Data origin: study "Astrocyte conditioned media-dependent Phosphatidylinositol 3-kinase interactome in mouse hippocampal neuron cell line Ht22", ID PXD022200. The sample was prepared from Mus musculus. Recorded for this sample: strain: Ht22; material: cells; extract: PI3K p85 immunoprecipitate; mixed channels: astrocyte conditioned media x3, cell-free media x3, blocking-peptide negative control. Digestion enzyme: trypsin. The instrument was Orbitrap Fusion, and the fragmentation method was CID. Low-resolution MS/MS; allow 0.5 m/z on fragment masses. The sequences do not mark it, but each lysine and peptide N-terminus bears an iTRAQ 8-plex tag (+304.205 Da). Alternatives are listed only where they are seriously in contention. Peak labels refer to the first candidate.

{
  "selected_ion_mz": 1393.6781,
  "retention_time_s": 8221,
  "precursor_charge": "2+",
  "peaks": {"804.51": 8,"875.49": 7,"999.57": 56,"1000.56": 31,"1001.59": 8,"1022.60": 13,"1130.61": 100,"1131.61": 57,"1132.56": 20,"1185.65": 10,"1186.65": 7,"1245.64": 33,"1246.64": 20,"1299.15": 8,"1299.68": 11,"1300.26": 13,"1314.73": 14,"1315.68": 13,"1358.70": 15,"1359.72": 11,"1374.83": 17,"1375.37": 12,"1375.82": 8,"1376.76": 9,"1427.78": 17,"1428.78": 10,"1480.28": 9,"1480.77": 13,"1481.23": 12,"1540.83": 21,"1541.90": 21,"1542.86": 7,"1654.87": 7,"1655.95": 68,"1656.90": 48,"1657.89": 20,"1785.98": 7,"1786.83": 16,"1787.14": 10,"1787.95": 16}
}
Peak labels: b4 (804.51); b5 (875.49); y8 (999.57); y8+i (1000.56); b6 (1022.60); y9 (1130.61); y9+i (1131.61); b7 (1185.65); b7+i (1186.65); y10 (1245.64); y10+i (1246.64); b8 (1314.73); b8+i (1315.68); y11 (1358.70); y11+i (1359.72); b9 (1427.78); b9+i (1428.78); b10 (1540.83); b10+i (1541.90); b11 (1655.95); b11+i (1656.90); b12 (1786.83)
Peptide: EQQNAFYEILN[Deamidated]MPNLNEEQR selected as M+1 [85%] / another sequence or form [15%]
Modified residues: deamidation on N11
Cleavages seen: 9 of 19
From protein: Immunoglobulin G-binding protein A (spa, P38507)
Position in protein: 161-180
Organism: Staphylococcus aureus
Measured neutral mass: 2785.342 Da (M+1 peak)
Order not fixed by the main ion series: E1-N4, P13-R20